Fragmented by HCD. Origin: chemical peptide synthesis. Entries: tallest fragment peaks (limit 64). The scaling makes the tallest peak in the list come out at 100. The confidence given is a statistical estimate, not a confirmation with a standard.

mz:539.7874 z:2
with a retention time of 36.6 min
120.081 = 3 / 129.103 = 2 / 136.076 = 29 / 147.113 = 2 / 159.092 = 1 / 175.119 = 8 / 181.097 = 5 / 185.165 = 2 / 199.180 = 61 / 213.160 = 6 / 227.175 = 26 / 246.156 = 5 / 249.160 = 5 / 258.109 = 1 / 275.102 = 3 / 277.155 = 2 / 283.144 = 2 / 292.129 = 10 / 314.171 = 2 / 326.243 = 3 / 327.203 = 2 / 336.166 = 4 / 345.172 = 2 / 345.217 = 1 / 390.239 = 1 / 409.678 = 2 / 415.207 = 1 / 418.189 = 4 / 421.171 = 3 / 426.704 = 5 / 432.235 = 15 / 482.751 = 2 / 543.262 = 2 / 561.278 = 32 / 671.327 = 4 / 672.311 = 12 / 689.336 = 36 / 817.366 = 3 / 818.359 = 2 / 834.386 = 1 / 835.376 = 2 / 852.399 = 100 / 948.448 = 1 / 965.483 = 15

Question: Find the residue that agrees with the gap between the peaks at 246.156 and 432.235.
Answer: Gap 186.079: tryptophan (W), residue mass 186.079.

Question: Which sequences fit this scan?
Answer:
1. LLYQEWAR (prob. 0.99)

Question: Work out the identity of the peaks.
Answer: imm Y 136.076, imm W 159.092, y1 175.119, a2 199.180, b2 227.175, y2 246.156, internal LY-CO 249.160, internal QE 258.109, internal LY 277.155, internal YQ 292.129, y5-H2O++ 336.166, y5++ 345.172, b3 390.239, y3-NH3 415.207, y6-NH3++ 418.189, internal YQE 421.171, y6++ 426.704, y3 432.235, y4-H2O 543.262, y4 561.278, y5-H2O 671.327, y5-NH3 672.311, y5 689.336, y6-H2O 834.386, y6-NH3 835.376, y6 852.399, y7-NH3 948.448, y7 965.483